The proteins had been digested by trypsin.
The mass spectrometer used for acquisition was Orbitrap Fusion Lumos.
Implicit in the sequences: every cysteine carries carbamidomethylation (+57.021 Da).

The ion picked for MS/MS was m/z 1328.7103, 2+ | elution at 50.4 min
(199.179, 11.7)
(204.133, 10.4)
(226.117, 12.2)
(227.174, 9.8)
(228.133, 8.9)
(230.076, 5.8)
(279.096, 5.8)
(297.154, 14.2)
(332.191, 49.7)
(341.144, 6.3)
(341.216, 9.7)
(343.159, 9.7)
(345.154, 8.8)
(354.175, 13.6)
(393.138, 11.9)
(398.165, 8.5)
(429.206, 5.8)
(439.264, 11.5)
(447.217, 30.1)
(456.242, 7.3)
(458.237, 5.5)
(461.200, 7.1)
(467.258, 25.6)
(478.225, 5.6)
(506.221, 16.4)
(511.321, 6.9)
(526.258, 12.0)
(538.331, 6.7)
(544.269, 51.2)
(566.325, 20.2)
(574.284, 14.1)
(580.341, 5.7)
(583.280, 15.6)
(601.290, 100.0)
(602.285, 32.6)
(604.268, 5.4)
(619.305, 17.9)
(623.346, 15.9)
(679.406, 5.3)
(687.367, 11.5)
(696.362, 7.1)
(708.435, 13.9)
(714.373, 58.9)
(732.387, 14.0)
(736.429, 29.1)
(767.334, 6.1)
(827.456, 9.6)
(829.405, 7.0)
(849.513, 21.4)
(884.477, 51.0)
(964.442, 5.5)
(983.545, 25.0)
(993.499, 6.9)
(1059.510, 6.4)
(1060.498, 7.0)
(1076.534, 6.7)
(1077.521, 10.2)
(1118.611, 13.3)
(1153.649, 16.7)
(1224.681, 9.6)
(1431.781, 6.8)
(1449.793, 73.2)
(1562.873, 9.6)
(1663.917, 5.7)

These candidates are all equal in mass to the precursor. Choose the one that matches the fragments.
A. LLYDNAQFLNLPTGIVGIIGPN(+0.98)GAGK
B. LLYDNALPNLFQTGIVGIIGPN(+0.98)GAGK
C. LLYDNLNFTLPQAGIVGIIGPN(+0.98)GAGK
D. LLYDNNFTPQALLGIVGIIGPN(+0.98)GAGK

C fits best. b and y ions matched in the spectrum: 12 for A, 12 for B, 18 for C and 12 for D.

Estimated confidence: 0.99
Fragment assignments:
204.133,y2
332.191,y4
447.217,y5
544.269,y6
601.290,y7
714.373,y8
827.456,y9
884.477,y10
983.545,y11
1153.649,y13
1224.681,y14
1449.793,y16
1562.873,y17
1663.917,y18
227.174,b2
619.305,b5
732.387,b6
993.499,b8
829.405,b7-17
1076.534,b9-18
1077.521,b9-17
199.179,a2
226.117,internal PQ
228.133,internal NL
230.076,internal DN
279.096,internal YD
297.154,internal PQA
341.144,internal PN(+0.98)GA
341.216,internal AGIV
343.159,internal DNL
354.175,internal PQAG
393.138,internal YDN
398.165,internal PN(+0.98)GAG
467.258,internal PQAGI
506.221,internal LYDN
566.325,internal PQAGIV